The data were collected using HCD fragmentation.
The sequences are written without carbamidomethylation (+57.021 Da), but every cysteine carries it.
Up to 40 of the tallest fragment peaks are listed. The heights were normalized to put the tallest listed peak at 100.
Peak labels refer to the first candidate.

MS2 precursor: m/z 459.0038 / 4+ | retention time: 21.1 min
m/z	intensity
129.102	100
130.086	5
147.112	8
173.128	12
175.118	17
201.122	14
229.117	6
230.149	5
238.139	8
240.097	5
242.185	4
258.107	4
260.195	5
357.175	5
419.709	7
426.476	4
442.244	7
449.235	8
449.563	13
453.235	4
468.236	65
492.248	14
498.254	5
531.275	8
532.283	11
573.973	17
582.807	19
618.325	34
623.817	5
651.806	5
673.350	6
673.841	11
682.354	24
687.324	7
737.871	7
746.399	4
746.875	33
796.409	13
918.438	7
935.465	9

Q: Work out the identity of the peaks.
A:
130.086  y3+++
175.118  y1
201.122  VE-CO internal
229.117  VE internal
230.149  TK internal
238.139  y4++
240.097  EQ-H2O internal
242.185  b2
258.107  EQ internal
357.175  VEQ internal
419.709  y7++
468.236  y8++
498.254  y13+++
531.275  y14+++
532.283  y9++
573.973  y15+++
582.807  y10++
618.325  y11++
673.350  y12-H2O++
673.841  y12-NH3++
682.354  y12++
737.871  y13-H2O++
746.875  y13++
796.409  y14++
918.438  y8-NH3
935.465  y8

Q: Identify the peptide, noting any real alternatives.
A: IKVEQATKPSFESGRR (prob. 99%)